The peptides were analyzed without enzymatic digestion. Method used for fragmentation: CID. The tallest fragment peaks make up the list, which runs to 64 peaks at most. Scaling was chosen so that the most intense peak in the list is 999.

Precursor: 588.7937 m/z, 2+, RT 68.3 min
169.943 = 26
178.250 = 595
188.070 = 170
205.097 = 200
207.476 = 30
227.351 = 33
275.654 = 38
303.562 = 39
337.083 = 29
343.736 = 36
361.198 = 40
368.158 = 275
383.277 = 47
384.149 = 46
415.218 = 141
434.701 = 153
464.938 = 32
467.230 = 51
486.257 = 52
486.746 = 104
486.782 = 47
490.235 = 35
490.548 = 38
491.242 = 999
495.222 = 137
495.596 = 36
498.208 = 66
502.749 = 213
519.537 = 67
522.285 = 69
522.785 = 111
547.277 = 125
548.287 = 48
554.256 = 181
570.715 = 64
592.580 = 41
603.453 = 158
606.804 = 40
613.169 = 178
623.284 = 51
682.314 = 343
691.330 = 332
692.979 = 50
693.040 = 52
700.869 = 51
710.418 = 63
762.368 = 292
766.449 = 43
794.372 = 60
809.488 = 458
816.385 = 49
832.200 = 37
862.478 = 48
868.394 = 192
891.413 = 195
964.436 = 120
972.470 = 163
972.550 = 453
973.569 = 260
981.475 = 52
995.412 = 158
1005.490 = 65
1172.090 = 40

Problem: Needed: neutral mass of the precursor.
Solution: 1175.573 Da [(m/z − 1.00728) × 2].

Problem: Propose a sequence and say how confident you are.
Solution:
1) TALEAGSWRW [near certain]

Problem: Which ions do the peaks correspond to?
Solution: 205.097 y1; 361.198 y2; 415.218 b4; 486.257 b5; 486.746 b9²⁺; 502.749 y8²⁺; 547.277 y3; 691.330 y5; 762.368 y6; 816.385 b8; 891.413 y7
Apparently also in the isolation window: LLRPTEVYW, 2+, precursor 588.82. Ions: 368.158 y2; 383.277 b3; 467.230 y3; 710.418 b6; 794.372 y6; 809.488 b7; 972.550 b8